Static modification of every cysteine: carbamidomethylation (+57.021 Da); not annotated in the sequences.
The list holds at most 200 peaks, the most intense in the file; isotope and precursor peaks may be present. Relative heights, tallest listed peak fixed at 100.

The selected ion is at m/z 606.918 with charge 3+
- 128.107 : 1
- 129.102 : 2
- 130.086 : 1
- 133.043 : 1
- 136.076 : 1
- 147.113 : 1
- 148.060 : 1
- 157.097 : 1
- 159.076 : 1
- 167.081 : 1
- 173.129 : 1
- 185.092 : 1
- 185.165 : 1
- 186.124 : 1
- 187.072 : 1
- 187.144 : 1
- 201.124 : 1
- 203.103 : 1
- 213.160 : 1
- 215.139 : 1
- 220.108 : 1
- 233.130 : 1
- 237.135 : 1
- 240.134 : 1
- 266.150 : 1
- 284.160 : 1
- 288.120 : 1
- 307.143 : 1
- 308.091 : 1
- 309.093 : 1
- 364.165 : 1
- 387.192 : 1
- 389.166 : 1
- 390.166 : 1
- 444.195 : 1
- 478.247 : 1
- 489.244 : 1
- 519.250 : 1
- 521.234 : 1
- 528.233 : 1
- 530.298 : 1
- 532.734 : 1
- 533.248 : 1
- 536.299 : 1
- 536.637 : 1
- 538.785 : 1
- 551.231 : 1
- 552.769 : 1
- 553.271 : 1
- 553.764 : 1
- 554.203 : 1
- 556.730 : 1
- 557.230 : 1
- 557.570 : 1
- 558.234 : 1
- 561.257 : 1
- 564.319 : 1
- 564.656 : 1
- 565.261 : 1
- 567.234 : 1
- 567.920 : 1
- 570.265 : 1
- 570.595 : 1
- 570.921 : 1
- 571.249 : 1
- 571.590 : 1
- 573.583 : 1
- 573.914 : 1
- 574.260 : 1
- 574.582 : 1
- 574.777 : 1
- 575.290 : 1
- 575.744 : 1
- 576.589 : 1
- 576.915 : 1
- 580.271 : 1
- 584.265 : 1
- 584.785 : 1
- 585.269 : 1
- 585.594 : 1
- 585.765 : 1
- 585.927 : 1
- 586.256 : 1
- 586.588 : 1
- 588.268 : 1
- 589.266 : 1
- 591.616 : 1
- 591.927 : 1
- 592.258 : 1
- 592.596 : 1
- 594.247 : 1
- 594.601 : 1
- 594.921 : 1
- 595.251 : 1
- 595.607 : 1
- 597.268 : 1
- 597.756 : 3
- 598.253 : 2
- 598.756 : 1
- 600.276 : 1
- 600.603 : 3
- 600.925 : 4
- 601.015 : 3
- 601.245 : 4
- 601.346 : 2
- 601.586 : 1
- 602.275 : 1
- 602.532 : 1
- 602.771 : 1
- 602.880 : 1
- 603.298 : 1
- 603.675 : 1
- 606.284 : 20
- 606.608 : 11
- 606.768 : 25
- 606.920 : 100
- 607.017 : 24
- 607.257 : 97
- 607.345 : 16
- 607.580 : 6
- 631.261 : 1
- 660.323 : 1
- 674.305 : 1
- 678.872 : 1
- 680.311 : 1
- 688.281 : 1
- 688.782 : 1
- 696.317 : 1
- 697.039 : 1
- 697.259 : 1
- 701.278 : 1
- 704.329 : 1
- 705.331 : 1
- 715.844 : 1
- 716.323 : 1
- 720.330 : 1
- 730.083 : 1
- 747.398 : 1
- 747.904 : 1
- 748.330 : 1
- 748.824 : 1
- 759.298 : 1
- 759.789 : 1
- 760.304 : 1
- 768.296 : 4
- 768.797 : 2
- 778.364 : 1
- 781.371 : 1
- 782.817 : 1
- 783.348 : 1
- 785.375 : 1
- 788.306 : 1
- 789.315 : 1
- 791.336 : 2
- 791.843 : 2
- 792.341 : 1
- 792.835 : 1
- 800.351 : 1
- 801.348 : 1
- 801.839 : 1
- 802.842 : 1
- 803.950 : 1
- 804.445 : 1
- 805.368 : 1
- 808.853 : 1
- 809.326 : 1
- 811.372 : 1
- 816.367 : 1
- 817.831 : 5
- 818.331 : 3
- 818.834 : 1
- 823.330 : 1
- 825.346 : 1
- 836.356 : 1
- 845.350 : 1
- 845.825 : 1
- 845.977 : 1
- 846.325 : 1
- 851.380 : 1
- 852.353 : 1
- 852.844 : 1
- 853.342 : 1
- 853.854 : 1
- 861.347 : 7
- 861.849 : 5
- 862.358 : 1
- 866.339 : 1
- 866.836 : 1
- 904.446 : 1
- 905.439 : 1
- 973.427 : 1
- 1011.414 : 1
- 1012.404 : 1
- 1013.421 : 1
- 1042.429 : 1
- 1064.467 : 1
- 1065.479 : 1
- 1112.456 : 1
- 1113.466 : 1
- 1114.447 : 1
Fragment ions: 147.113: y1 | 307.143: y2 | 554.203: y4 | 701.278: y5 | 788.306: y6 | 973.427: y8 | 567.234: y9++ | 631.261: y10++ | 688.281: y11++ | 768.296: y12++ | 817.831: y13++ | 861.347: y14++ | 185.092: b2 | 284.160: b3 | 444.195: b4 | 129.102: y1-H2O | 130.086: y1-NH3 | 759.298: y12-H2O++ | 759.789: y12-NH3++ | 167.081: b2-H2O | 266.150: b3-H2O | 1013.421: b9-H2O | 551.231: b10-NH3++ | 157.097: a2 | 601.245: parent-NH3+++ | 606.920: parent+++ | 133.043: imm C(cam) | 607.257: parent+++ M+1 | 688.782: y11++ M+1 | 768.797: y12++ M+1 | 789.315: y6 M+1 | 818.331: y13++ M+1 | 818.834: y13++ M+2 | 861.849: y14++ M+1
Candidates:
1. PSVCNQCGKSFSCCK (near certain, 99%)
Mods: only the fixed ones
Calculated mass: 1817.7317 Da
Share of listed intensity explained: 57%
Observed mass: 1817.732 Da

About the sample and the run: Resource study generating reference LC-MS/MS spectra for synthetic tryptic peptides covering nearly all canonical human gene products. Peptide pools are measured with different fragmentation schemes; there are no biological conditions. Conditions of this sample: run type: standard. Frag. method: HCD. No biological sample was used; the peptides were synthesised.